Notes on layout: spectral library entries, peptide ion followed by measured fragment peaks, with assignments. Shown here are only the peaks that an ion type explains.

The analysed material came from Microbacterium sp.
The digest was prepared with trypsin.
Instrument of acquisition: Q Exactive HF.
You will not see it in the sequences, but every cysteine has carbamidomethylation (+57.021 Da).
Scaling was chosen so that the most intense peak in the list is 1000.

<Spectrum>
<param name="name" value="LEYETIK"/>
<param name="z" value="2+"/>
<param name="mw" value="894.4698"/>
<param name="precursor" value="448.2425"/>
<peak_mz>84.0819 86.0969 102.0559 129.1026 130.0869 136.0761 147.1133 215.1389 243.1348 260.1967 293.1129 361.2447 394.1581 490.2922 653.3491 782.3831</peak_mz>
<ab>45 1000 41 108 32 106 121 405 142 53 42 109 42 33 287 42</ab>
<annotation>"Imm-K-NH3" "Imm-L/I" "Imm-E" "y1-H2O" "y1-NH3" "Imm-Y" "y1" "a2" "b2" "y2" "internal EY" "y3" "internal YET" "y4" "y5" "y6"</annotation>
</Spectrum>
Estimated probability: 99%